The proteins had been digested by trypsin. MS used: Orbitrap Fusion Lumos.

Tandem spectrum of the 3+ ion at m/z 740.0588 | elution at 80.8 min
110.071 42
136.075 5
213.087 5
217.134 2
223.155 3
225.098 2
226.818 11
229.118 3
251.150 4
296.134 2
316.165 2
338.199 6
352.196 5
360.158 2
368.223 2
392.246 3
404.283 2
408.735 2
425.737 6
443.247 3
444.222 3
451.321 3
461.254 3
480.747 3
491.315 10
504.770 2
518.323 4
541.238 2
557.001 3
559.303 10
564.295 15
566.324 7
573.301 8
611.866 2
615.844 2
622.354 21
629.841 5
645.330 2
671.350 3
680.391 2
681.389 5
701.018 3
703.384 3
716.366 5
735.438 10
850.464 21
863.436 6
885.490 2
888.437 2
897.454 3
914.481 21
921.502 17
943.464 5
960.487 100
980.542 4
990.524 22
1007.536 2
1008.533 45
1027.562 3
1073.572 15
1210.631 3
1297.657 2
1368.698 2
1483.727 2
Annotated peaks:
- 110.071: immonium H
- 223.155: internal-HL-CO
- 225.098: internal-SH
- 229.118: internal-ID
- 251.150: internal-HL
- 296.134: internal-ASH
- 316.165: internal-PFA
- 360.158: internal-MID
- 392.246: b1
- 444.222: internal-PFAQ
- 480.747: y8++
- 491.315: b2
- 564.295: b8-H2O++
- 573.301: b8++
- 622.354: b3
- 629.841: b9++
- 645.330: y5
- 671.350: internal-PFAQNI
- 716.366: y6
- 735.438: b4
- 850.464: b5
- 863.436: y7
- 921.502: b6
- 943.464: y8-NH3
- 960.487: y8
- 980.542: a7
- 990.524: b7-H2O
- 1008.533: b7
- 1073.572: y9
- 1210.631: y10
- 1297.657: y11
- 1368.698: y12
- 1483.727: y13
Rank 1: (tmtpro)-SVMIDASHLPFAQNIS(fo)R - 80%